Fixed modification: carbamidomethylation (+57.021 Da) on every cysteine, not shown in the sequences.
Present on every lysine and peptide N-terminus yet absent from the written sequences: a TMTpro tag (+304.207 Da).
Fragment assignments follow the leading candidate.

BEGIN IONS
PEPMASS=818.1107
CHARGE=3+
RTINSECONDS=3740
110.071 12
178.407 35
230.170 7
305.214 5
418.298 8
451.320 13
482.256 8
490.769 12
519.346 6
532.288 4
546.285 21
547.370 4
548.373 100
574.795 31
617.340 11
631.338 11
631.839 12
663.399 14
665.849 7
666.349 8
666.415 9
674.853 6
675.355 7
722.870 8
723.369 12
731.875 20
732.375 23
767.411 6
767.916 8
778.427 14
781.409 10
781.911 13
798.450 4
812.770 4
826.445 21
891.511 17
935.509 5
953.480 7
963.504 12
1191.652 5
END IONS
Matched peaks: 451.320 [y(1)], 548.373 [y(2)], 663.399 [y(3)], 778.427 [y(4)], 891.511 [y(5)], 1191.652 [y(8)], 418.298 [b(1)], 519.346 [b(2)], 666.415 [b(3)], 826.445 [b(4)], 963.504 [b(5)], 482.256 [b(5) 2+], 546.285 [b(6) 2+], 574.795 [b(7) 2+], 631.338 [b(8) 2+], 674.853 [b(9) 2+], 731.875 [b(10) 2+], 781.409 [b(11) 2+], 665.849 [b(9)-H2O 2+], 722.870 [b(10)-H2O 2+], 723.369 [b(10)-NH3 2+], 798.450 [a(4)], 935.509 [a(5)], 110.071 [H immonium], 305.214 [intact tag], 631.839 [b(8) 2+ 13C], 666.349 [b(9)-H2O 2+ 13C], 675.355 [b(9) 2+ 13C], 732.375 [b(10) 2+ 13C], 781.911 [b(11) 2+ 13C]
Peptide: LTFCHQGLSNVLDDPK (prob. 99%)
Elemental formula: C96[13C]14H176N24[15N]4O32S
Monoisotopic mass: 2451.3077 Da
Intensity explained: 82%
Bonds covered: 15 of 15
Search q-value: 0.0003
Protein's organism: Homo sapiens
Stretches of unproven order: none

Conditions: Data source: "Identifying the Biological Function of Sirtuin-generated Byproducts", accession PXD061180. Organism of origin: Homo sapiens. Digestion: trypsin. Instrument: Orbitrap Fusion Lumos (fragmentation by HCD).